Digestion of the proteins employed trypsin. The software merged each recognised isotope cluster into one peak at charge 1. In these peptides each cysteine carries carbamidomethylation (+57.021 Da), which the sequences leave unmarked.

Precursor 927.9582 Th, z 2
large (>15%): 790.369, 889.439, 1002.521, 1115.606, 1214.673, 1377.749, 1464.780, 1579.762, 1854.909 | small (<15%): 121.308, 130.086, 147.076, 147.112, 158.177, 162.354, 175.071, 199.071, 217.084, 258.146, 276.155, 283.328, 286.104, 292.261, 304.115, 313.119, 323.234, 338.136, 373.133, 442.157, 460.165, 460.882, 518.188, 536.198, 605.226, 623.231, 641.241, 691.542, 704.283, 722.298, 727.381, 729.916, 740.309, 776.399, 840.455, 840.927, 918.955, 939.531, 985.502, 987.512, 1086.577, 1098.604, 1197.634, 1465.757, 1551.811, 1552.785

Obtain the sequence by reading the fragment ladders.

The precursor, m/z 927.9582 with charge state 2+, has neutral mass 1853.902 Da.

y series read C-terminus first; origin at water plus a proton (19.018):
y1 147.112: +128.094 = K
y2 276.155: +129.043 = E
y? 790.369: +514.214 = a gap, not read here
y? 889.439: +99.070 = V
y? 1002.521: +113.082 = L/I
y? 1115.606: +113.085 = L/I
y? 1214.673: +99.067 = V
y? 1377.749: +163.076 = Y
y? 1464.780: +87.031 = S
y? 1551.811: +87.031 = S
Gap from the last y ion to MH+: 303.10 = a gap, not read here

Starting from a proton (1.007), the b series reads from the N-terminus:
b2 175.071: +174.064 = possibly S + S
b3 304.115: +129.044 = E
b? 641.241: +337.126 = a gap, not read here
b? 740.309: +99.068 = V
b? 1579.762: +839.453 = a gap, not read here
Remainder from the last b ion to MH+ minus water: 257.14 = a gap that fits E + K, or R + T (order open)

That gives [174.064]ESSYVLLV[514.214]EK; these steps do not settle the rest. Each L may be isoleucine.

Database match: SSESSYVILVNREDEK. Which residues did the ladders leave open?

The gap of 174.064 is SS, calculated 174.064.
The gap of 514.214 is NRED, calculated 514.214.
Total: 1853.901 Da calculated, 1853.902 Da from the precursor.

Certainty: 0.99
Marked peaks:
147.11,y1
276.16,y2
790.37,y6
889.44,y7
1002.52,y8
1115.61,y9
1214.67,y10
1377.75,y11
1464.78,y12
1551.81,y13
776.40,y13++
840.93,y14++
175.07,b2
304.12,b3
641.24,b6
740.31,b7
1579.76,b14
130.09,y1-NH3
258.15,y2-H2O
985.50,y8-NH3
286.10,b3-H2O
373.13,b4-H2O
460.17,b5-H2O
623.23,b6-H2O
722.30,b7-H2O
147.08,a2
918.96,p-H2O++
1854.91,p
338.14,internal SSY